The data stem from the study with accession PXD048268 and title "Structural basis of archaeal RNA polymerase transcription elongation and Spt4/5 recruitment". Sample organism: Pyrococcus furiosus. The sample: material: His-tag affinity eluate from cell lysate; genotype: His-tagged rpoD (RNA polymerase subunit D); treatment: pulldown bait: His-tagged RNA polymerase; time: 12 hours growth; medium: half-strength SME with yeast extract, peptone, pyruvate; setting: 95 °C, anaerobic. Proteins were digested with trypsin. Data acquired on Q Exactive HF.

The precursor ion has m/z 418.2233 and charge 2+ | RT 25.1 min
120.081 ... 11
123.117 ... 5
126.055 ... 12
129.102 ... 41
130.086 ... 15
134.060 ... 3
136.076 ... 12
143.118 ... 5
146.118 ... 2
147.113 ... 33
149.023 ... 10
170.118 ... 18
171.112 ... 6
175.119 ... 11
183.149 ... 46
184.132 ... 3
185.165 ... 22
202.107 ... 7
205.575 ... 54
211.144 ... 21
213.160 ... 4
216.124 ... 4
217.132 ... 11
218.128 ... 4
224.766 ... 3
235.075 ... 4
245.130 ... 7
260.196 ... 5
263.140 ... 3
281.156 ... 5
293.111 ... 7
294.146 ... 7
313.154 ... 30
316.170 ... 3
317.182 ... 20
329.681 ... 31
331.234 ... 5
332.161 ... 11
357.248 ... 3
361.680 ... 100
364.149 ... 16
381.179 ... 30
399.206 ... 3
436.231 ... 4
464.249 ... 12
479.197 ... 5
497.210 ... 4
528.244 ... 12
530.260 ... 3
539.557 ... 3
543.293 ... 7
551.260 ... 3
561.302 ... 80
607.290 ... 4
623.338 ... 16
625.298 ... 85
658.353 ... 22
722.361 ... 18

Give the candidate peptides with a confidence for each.
IPPFSM[Oxidation]K - secure

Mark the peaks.
120.081 [imm. F] | 129.102 [y1-H2O] | 130.086 [y1-NH3] | 147.113 [y1] | 183.149 [a2] | 211.144 [b2] | 217.132 [int. PF-CO] | 235.075 [int. SM[Oxidation]] | 245.130 [int. PF] | 281.156 [y5-CH4SO^2] | 294.146 [y2] | 313.154 [y5^2] | 317.182 [y3-CH4SO] | 329.681 [y6-CH4SO^2] | 332.161 [int. PFS] | 361.680 [y6^2] | 364.149 [y3-NH3] | 381.179 [y3] | 464.249 [y4-CH4SO] | 479.197 [int. PFSM[Oxidation]] | 528.244 [y4] | 561.302 [y5-CH4SO] | 607.290 [y5-H2O] | 625.298 [y5] | 658.353 [y6-CH4SO] | 722.361 [y6]

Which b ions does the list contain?
b2.